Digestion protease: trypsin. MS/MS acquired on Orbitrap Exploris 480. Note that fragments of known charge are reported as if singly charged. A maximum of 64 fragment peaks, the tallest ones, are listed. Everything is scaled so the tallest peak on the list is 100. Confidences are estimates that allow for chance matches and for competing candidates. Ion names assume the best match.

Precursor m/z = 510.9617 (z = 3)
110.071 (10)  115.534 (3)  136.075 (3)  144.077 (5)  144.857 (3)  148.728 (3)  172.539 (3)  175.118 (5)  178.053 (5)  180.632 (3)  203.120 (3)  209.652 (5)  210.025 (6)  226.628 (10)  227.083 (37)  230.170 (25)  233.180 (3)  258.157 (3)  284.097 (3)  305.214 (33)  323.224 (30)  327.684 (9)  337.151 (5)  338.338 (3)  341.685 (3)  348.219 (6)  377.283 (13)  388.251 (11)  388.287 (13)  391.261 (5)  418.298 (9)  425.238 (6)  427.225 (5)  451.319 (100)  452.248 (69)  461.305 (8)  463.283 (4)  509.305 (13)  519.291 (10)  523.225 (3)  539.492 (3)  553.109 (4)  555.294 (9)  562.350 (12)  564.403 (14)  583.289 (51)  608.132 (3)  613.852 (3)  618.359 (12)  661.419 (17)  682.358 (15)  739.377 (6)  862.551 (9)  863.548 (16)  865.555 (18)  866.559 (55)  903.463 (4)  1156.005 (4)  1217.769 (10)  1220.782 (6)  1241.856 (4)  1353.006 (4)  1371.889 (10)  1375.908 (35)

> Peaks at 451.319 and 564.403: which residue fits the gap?
Subtraction gives 113.084, which matches the residue mass of leucine or isoleucine (L/I) (113.084).

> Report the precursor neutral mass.
1529.863 Da; that is (m/z − 1.00728) times 3.

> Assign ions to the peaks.
intact tag at 305.214 | y(1) at 451.319 | b(1) at 452.248 | b(2)-CH4SO at 519.291 | a(2) at 555.294 | y(2) at 564.403 | b(2) at 583.289 | b(3)-CH4SO at 618.359 | y(3)-NH3 at 661.419 | b(3) at 682.358 | b(4) at 739.377 | b(6)-CH4SO at 903.463

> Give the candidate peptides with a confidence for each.
(tmtpro)-M(ox)MVGNNLK(tmtpro) (confidence 90%)

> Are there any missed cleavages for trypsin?
It has none.

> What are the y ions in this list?
y1 and y2.